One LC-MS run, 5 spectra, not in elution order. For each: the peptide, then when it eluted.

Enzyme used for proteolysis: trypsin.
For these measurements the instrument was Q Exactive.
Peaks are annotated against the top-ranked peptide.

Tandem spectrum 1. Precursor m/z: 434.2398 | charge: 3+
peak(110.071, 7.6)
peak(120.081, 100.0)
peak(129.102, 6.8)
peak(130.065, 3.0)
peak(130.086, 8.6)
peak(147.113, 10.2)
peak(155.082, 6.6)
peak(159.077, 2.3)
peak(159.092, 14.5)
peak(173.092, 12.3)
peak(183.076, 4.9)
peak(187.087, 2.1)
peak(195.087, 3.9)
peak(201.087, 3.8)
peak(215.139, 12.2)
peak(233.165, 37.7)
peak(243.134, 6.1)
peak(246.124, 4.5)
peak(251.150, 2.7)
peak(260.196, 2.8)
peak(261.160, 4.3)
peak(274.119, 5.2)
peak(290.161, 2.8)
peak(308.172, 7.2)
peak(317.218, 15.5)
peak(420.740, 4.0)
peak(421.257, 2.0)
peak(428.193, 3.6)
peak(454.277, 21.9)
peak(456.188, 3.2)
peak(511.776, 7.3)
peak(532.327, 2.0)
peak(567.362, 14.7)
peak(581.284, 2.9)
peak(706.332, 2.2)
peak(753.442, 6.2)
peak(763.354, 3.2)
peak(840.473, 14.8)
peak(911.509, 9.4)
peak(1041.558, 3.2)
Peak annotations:
m/z 147.113: y1 +K
m/z 260.196: y2 +L
m/z 317.218: y3 +G
m/z 454.277: y4 +H
m/z 567.362: y5 +L
m/z 753.442: y6 +W
m/z 840.473: y7 +S
m/z 420.740: y7++
m/z 911.509: y8 +A
m/z 261.160: b2 +FL
m/z 129.102: y1-H2O
m/z 130.086: y1-NH3
m/z 511.776: y9-H2O++
m/z 233.165: a2
m/z 159.077: internal AS
m/z 173.092: internal EA-CO
m/z 183.076: internal EA-H2O
m/z 195.087: internal HG
m/z 201.087: internal EA
m/z 215.139: internal LE-CO
m/z 243.134: internal LE
m/z 246.124: internal SW-CO
m/z 251.150: internal LH
m/z 274.119: internal SW
m/z 308.172: internal LHG
m/z 421.257: internal LHGL
m/z 110.071: H immonium
m/z 120.081: F immonium
m/z 159.092: W immonium
Proposed peptides:
- FLEASWLHGLK: confident, 99%
Recorded at 35.7 min

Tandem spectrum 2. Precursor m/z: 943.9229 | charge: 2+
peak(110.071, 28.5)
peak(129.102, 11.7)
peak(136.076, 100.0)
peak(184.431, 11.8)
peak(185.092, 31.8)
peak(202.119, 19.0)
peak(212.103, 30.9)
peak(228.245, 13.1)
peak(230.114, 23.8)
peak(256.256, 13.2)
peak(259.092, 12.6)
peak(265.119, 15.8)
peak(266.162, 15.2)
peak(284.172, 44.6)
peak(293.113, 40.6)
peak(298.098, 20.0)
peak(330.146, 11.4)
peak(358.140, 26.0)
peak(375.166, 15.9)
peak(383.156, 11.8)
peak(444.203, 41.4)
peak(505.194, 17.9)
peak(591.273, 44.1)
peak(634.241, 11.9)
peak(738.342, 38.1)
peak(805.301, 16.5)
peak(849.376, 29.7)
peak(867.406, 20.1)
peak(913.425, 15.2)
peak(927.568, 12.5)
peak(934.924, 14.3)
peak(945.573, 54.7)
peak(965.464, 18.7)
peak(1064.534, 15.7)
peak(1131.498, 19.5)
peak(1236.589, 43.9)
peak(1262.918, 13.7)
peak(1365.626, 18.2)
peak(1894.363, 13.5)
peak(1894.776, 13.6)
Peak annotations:
m/z 284.172: y2 +HK
m/z 444.203: y3 +C(+57.02)
m/z 591.273: y4 +F
m/z 738.342: y5 +F
m/z 965.464: y7 +VQ
m/z 1064.534: y8 +V
m/z 1236.589: y10 +GD
m/z 1365.626: y11 +E
m/z 230.114: b2 +QT
m/z 129.102: y1-H2O
m/z 266.162: y2-H2O
m/z 849.376: y6-NH3
m/z 212.103: b2-H2O
m/z 375.166: b3-H2O
m/z 505.194: b4-NH3
m/z 634.241: b5-NH3
m/z 805.301: b7-H2O
m/z 1131.498: b10-H2O
m/z 202.119: a2
m/z 934.924: precursor-H2O++
m/z 259.092: internal EE
m/z 265.119: internal TY
m/z 293.113: internal YE
m/z 298.098: internal C(+57.02)H
m/z 110.071: H immonium
m/z 136.076: Y immonium
Proposed peptides:
- QTYEEGDVVQFFC(+57.02)HK: confident, 99%
Recorded at 33.7 min

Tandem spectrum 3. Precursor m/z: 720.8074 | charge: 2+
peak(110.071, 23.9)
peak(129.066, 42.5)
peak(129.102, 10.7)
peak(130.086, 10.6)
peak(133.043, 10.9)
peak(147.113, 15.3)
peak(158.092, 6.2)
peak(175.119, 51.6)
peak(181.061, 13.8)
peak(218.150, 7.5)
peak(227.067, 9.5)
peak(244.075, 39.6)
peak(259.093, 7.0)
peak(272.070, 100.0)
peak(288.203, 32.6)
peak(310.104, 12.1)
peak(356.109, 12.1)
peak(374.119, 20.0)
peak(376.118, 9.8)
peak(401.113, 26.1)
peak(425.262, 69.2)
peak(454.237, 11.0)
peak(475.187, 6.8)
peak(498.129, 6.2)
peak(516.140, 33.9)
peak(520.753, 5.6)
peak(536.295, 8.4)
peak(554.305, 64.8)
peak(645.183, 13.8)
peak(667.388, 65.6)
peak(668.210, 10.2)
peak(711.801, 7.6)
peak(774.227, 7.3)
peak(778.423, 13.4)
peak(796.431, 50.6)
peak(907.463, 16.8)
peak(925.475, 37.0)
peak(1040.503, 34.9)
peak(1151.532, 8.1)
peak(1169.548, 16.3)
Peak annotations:
m/z 175.119: y1 +R
m/z 288.203: y2 +L
m/z 425.262: y3 +H
m/z 554.305: y4 +E
m/z 667.388: y5 +L
m/z 796.431: y6 +E
m/z 925.475: y7 +E
m/z 1040.503: y8 +D
m/z 520.753: y8++
m/z 1169.548: y9 +E
m/z 272.070: b2 +(-17.03)-QC(+57.02)
m/z 401.113: b3 +E
m/z 516.140: b4 +D
m/z 645.183: b5 +E
m/z 774.227: b6 +E
m/z 158.092: y1-NH3
m/z 536.295: y4-H2O
m/z 778.423: y6-H2O
m/z 907.463: y7-H2O
m/z 454.237: y7-H2O++
m/z 1151.532: y9-H2O
m/z 498.129: b4-H2O
m/z 244.075: a2
m/z 711.801: precursor-H2O++
m/z 259.093: internal EE
m/z 356.109: internal EDE-H2O
m/z 374.119: internal EDE
m/z 110.071: H immonium
m/z 133.043: C(cam) immonium
Proposed peptides:
- (-17.03)-QC(+57.02)EDEELEHLR: confident, 99%
Recorded at 23.1 min

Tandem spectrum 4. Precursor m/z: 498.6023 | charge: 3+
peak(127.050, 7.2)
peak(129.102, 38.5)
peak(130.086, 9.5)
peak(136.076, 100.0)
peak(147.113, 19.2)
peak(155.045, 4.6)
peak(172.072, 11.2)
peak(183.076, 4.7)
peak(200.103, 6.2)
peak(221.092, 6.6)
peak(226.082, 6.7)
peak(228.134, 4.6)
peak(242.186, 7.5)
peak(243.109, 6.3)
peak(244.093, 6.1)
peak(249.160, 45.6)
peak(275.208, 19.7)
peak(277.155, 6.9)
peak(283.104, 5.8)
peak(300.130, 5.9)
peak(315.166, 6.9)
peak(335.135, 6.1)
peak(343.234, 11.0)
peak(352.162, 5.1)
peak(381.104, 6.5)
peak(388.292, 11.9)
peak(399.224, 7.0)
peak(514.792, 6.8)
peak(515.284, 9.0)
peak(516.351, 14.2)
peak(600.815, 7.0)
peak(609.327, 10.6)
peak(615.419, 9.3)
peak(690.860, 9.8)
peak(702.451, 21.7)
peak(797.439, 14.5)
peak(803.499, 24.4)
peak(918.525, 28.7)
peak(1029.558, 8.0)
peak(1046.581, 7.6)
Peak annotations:
m/z 147.113: y1 +K
m/z 275.208: y2 +K
m/z 388.292: y3 +L
m/z 516.351: y4 +Q
m/z 615.419: y5 +V
m/z 702.451: y6 +S
m/z 803.499: y7 +T
m/z 918.525: y8 +D
m/z 1046.581: y9 +Q
m/z 609.327: y11++ +GN
m/z 690.860: y12++ +Y
m/z 277.155: b2 +IY
m/z 129.102: y1-H2O
m/z 130.086: y1-NH3
m/z 1029.558: y9-NH3
m/z 514.792: y9-H2O++
m/z 515.284: y9-NH3++
m/z 600.815: y11-NH3++
m/z 249.160: a2
m/z 172.072: internal GN
m/z 221.092: internal YG
m/z 228.134: internal VQ
m/z 242.186: internal LK
m/z 243.109: internal NQ
m/z 244.093: internal QD
m/z 300.130: internal GNQ
m/z 315.166: internal SVQ
m/z 335.135: internal YGN
m/z 136.076: Y immonium
Proposed peptides:
- IYGNQDTSVQLKK: confident, 99%
Recorded at 14.9 min

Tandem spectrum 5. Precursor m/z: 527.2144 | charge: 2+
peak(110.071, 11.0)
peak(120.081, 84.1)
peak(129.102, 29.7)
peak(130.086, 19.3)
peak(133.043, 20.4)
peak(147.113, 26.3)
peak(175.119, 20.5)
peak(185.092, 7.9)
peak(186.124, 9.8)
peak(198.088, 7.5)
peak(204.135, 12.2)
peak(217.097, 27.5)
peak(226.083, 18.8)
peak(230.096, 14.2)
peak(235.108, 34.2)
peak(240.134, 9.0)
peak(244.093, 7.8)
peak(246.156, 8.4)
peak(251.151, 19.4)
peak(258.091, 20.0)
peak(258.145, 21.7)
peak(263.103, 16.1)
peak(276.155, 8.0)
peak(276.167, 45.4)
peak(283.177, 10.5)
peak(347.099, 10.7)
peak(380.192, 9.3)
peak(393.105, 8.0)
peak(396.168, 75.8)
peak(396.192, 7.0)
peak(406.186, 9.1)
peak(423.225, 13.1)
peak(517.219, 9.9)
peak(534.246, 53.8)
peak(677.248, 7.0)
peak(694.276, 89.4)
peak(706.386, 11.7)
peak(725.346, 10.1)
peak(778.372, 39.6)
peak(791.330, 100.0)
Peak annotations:
m/z 175.119: y1 +R
m/z 246.156: y2 +A
m/z 406.186: y3 +C(+57.02)
m/z 534.246: y4 +Q
m/z 694.276: y5 +C(+57.02)
m/z 791.330: y6 +P
m/z 396.168: y6++
m/z 263.103: b2 +FD
m/z 517.219: y4-NH3
m/z 677.248: y5-NH3
m/z 235.108: a2
m/z 230.096: internal PC(+57.02)-CO
m/z 258.091: internal PC(+57.02)
m/z 120.081: F immonium
m/z 133.043: C(cam) immonium
Proposed peptides:
- FDPC(+57.02)QC(+57.02)AR: confident, 99%
Recorded at 12.0 min